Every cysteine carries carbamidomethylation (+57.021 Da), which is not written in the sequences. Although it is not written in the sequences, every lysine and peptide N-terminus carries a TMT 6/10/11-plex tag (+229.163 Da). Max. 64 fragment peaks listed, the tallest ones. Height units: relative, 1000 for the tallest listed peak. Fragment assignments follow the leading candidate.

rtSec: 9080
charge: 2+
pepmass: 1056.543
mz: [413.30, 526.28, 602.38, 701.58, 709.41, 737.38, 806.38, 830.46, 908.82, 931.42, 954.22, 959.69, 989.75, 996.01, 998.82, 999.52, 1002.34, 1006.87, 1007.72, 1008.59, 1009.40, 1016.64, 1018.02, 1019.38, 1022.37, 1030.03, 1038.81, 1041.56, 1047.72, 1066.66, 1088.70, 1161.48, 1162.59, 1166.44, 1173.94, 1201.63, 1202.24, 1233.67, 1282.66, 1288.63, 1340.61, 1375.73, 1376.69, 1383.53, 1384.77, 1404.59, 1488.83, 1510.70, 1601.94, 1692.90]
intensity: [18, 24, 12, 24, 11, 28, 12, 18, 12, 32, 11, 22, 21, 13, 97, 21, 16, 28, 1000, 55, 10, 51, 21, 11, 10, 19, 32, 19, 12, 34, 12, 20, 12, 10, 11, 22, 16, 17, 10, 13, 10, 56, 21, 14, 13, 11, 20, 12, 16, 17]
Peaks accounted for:
602.38 y5
701.58 y6 +V
830.46 y7 +E
959.69 y8 +E
1201.63 y10 +LE
1375.73 y12 +SS
737.38 b4
1282.66 b9
1510.70 b11 +EV
413.30 b2-H3PO4
526.28 b3-H3PO4
1007.72 p-H3PO4++
1376.69 y12 M+1
Interpretation: NS(ph)LISSLEEEVSILNR
Reliability: 0.98
Modified residues: phosphorylation on S2
Protein: Nuclear mitotic apparatus protein 1 (NUMA1, Q14980)
Protein positions: 1224-1239
Organism: Homo sapiens
Order taken from the database: N1-I4, L7-E8, S12-R16

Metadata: Source organism: Homo sapiens. Protease for the digest: trypsin. Instrument used: Orbitrap Fusion. Fragmentation used: CID. Expect fragment mass errors of up to 0.5 m/z.